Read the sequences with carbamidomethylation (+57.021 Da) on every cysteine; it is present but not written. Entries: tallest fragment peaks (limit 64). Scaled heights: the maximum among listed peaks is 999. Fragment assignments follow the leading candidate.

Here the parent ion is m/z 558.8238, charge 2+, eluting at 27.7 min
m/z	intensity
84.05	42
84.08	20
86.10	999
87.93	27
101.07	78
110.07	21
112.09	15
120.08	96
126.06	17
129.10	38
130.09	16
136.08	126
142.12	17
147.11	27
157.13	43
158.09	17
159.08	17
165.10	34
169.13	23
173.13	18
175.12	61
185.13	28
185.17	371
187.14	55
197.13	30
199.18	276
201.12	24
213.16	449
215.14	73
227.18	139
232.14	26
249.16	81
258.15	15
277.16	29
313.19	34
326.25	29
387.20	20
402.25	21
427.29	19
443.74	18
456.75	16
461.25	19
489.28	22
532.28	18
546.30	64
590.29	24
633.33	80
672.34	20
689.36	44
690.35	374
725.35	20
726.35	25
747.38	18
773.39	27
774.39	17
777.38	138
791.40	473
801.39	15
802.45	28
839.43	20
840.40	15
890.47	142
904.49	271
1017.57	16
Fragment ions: 86.10 = immonium L/I | 112.09 = immonium R-NH3 | 158.09 = y1-NH3 | 159.08 = internal TG | 175.12 = y1 | 185.17 = a2 | 187.14 = internal IT-CO | 197.13 = internal IT-H2O | 199.18 = internal LI-CO | 213.16 = b2 | 215.14 = internal IT | 227.18 = internal LI | 232.14 = y2 | 258.15 = internal SGL | 326.25 = b3 | 387.20 = y9-H2O^2 | 402.25 = y4 | 427.29 = b4 | 443.74 = y10-H2O^2 | 489.28 = y5 | 546.30 = y6 | 633.33 = y7 | 672.34 = y8-H2O | 690.35 = y8 | 773.39 = y9-H2O | 791.40 = y9 | 904.49 = y10 | 1017.57 = y11
Ranked matches: {"VLITGSGSGLGR": "60%", "VLITGSGSGIGR": "35%"}
I/L variants: identical fragment masses.

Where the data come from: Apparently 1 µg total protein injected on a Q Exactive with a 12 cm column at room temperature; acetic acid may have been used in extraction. Digestion enzyme: trypsin. How were the ions fragmented? By HCD.